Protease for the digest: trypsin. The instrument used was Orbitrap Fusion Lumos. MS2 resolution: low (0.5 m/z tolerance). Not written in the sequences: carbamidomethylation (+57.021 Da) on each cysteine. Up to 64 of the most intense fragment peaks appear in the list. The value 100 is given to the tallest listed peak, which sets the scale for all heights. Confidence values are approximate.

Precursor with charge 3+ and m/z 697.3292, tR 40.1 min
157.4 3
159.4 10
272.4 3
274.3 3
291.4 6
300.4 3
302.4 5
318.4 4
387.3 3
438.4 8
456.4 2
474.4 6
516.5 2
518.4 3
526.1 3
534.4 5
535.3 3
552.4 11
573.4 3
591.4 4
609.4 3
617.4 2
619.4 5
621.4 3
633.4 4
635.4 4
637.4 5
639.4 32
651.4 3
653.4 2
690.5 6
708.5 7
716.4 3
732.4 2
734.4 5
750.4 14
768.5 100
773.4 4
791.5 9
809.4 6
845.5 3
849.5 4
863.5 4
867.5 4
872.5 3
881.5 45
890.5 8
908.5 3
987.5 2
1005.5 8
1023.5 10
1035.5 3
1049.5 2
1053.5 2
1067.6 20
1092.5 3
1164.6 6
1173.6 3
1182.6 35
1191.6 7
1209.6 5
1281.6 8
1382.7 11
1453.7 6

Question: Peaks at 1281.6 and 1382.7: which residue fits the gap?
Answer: A residue mass of 101.0, that of threonine (T), matches the observed gap of 101.1.

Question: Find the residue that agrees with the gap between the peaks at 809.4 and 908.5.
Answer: The gap is 99.1, which matches valine (V), residue mass 99.1.

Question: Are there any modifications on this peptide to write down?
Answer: No, none.

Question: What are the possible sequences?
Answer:
* GVTDTYATVDWIESNFGSK	0.99

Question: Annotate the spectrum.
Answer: y3 +GSK = 291.4, y4 +F = 438.4, y5 +N = 552.4, y6 +S = 639.4, y7 +E = 768.5, y8 +I = 881.5, y9 +W = 1067.6, y10 +D = 1182.6, y11 +V = 1281.6, y12 +T = 1382.7, y13 +A = 1453.7, b5 = 474.4, b6 +Y = 637.4, b7 +A = 708.5, b8 +T = 809.4, b9 +V = 908.5, b10 +D = 1023.5, b11 +W = 1209.6, y6-H2O = 621.4, y7-H2O = 750.4, y8-H2O = 863.5, y10-H2O = 1164.6, b5-H2O = 456.4, b6-H2O = 619.4, b7-H2O = 690.5, b8-H2O = 791.5, b9-H2O = 890.5, a6 = 609.4, immonium W = 159.4